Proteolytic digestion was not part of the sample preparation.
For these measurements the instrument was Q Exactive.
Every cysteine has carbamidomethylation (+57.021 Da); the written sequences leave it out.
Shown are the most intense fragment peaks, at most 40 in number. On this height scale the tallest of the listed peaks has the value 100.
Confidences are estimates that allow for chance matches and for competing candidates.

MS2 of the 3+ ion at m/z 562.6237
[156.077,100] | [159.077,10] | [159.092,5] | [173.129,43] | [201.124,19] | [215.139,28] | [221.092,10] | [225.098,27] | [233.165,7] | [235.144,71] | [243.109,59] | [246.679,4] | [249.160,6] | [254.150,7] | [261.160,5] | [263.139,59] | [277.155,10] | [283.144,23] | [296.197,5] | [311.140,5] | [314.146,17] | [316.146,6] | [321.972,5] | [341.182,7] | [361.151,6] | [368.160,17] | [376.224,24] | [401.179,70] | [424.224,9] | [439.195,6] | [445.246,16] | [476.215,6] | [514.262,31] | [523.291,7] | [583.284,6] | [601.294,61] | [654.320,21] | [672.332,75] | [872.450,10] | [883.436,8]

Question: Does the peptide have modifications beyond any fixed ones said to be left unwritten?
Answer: Nope.

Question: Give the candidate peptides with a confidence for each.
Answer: VYIFYGASIASLSASH
Certainty: confident
Also possible: n/a

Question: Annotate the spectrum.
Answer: {"y1": 156.077, "y7": 672.332, "a2": 235.144, "y4": 401.179, "y6": 601.294, "y2": 243.109, "b2": 263.139, "SI-28 internal": 173.129, "y5": 514.262, "y2-18": 225.098, "b3": 376.224, "FY-28 internal": 283.144, "y7-18": 654.320, "SI internal": 201.124, "FYG internal": 368.160, "y3": 314.146, "YG internal": 221.092, "YI internal": 277.155, "AS internal": 159.077, "y9": 872.450, "YIF internal": 424.224, "b8-18": 883.436, "IF-28 internal": 233.165, "b4": 523.291, "YI-28 internal": 249.160, "y6-18": 583.284, "FYGA internal": 439.195, "IF internal": 261.160, "FY internal": 311.140}

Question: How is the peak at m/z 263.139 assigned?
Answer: The ion observed at m/z 263.139 is b2. It represents the first 2 residues (VY), charge 1+.

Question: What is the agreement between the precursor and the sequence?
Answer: Theory gives m/z 562.6226; the error is then +1.9 ppm.